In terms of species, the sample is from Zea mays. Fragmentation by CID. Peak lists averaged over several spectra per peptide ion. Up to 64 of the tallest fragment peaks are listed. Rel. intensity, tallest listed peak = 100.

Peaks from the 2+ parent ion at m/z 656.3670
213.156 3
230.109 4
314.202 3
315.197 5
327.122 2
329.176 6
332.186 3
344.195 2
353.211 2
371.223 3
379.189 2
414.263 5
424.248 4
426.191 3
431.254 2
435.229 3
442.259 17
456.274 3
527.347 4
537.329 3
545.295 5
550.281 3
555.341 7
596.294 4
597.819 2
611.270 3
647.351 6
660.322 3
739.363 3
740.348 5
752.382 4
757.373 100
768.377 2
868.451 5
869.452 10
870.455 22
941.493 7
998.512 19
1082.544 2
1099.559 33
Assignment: VITGAIPDNVGQK
Est. probability: 0.99
Modifications: none
Chemical formula: C57H98N16O19
Calculated monoisotopic mass: 1310.7194 Da
Explained intensity: 85%
Bond coverage: 9 of 12
Marked peaks:
213.156 3 b2
230.109 4 int TGA
314.202 3 b3
315.197 5 n/a
327.122 2 int PDN
329.176 6 n/a
332.186 3 y3
344.195 2 n/a
353.211 2 b4-H2O
371.223 3 b4
379.189 2 y7++
414.263 5 a5
424.248 4 b5-H2O
426.191 3 int PDNV
431.254 2 y4
435.229 3 n/a
442.259 17 b5
456.274 3 n/a
527.347 4 a6
537.329 3 b6-H2O
545.295 5 y5
550.281 3 y11++
555.341 7 b6
596.294 4 n/a
597.819 2 y12-H2O++
611.270 3 int PDNVGQ
647.351 6 precursor-H2O++
660.322 3 y6
739.363 3 y7-H2O
740.348 5 y7-NH3
752.382 4 n/a
757.373 100 y7
768.377 2 n/a
868.451 5 n/a
869.452 10 n/a
870.455 22 y8
941.493 7 y9
998.512 19 y10
1082.544 2 n/a
1099.559 33 y11